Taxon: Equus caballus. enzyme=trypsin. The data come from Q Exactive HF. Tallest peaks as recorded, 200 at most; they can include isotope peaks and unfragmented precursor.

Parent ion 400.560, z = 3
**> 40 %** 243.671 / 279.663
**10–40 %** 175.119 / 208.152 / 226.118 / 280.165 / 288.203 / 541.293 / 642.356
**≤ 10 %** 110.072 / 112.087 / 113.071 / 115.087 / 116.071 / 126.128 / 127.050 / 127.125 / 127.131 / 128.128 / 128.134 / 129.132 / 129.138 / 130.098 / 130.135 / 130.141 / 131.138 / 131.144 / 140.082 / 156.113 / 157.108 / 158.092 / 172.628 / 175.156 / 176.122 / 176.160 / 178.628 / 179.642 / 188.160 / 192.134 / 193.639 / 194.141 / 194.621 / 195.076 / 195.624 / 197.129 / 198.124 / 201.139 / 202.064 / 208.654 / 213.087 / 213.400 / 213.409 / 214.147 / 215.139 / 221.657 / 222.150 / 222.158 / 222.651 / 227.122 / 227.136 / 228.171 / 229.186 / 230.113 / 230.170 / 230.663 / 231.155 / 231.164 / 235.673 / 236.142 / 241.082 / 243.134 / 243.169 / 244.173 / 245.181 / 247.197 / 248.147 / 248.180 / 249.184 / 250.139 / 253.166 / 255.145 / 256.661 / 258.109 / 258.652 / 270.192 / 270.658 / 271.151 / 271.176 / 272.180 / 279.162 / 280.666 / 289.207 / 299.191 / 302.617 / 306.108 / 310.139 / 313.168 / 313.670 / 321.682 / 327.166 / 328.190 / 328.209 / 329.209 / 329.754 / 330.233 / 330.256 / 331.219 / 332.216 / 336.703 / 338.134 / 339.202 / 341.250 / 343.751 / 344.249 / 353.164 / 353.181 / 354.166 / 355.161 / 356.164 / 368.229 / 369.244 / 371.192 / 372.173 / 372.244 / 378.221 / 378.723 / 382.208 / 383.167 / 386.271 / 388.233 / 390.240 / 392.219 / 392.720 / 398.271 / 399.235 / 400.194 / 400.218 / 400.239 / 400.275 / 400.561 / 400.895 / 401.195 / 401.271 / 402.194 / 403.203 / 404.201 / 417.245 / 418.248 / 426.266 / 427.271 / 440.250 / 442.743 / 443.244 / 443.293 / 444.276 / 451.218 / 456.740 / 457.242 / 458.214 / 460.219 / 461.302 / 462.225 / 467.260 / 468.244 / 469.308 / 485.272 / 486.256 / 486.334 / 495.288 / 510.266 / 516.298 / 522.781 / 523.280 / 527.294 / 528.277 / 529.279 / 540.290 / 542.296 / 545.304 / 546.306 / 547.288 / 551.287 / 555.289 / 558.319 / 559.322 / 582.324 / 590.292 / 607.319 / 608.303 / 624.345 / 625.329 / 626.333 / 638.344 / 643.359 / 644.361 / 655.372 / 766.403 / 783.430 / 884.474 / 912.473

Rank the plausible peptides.
#1 (tmt)-RGDPQELR | almost certain

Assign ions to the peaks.
112.087 imm(R-NH3), 126.128 reporter ion, 127.125 reporter ion, 127.131 reporter ion, 128.128 reporter ion, 128.134 reporter ion, 129.132 reporter ion, 129.138 reporter ion, 130.135 reporter ion, 130.141 reporter ion, 131.138 reporter ion, 131.144 reporter ion, 157.108 y1-H2O, 158.092 y1-NH3, 175.119 y1, 176.122 y1 iso1, 193.639 b1²⁺, 194.141 b1²⁺ iso1, 198.124 int(PQ-CO), 213.087 int(DP), 215.139 int(EL-CO), 222.150 b2²⁺, 222.651 b2²⁺ iso1, 226.118 int(PQ), 227.122 int(PQ) iso1, 230.113 int(QE-CO), 230.170 whole tag, 243.134 int(EL), 258.109 int(QE), 270.192 y2-H2O, 270.658 b3-H2O²⁺, 271.151 b3-NH3²⁺, 271.176 y2-NH3, 272.180 y2-NH3 iso1, 279.663 b3²⁺, 280.165 b3²⁺ iso1, 280.666 b3²⁺ iso2, 288.203 y2, 289.207 y2 iso1, 313.168 y5-NH3²⁺, 313.670 y5-NH3²⁺ iso1, 321.682 y5²⁺, 328.190 b4²⁺, 353.181 int(QEL-H2O), 355.161 int(PQE), 356.164 int(PQE) iso1, 371.192 int(QEL), 386.271 b1, 392.219 b5²⁺, 392.720 b5²⁺ iso1, 399.235 y3-H2O, 400.561 prec³⁺, 400.895 prec³⁺ iso1, 417.245 y3, 418.248 y3 iso1, 426.266 b2-NH3, 427.271 b2-NH3 iso1, 443.293 b2, 456.740 b6²⁺, 457.242 b6²⁺ iso1, 468.244 int(PQEL), 527.294 y4-H2O, 528.277 y4-NH3, 529.279 y4-NH3 iso1, 541.293 b3-NH3, 542.296 b3-NH3 iso1, 545.304 y4, 546.306 y4 iso1, 558.319 b3, 559.322 b3 iso1, 624.345 y5-H2O, 625.329 y5-NH3, 626.333 y5-NH3 iso1, 638.344 b4-NH3, 642.356 y5, 643.359 y5 iso1, 644.361 y5 iso2, 655.372 b4, 766.403 b5-NH3, 783.430 b5, 884.474 a6, 912.473 b6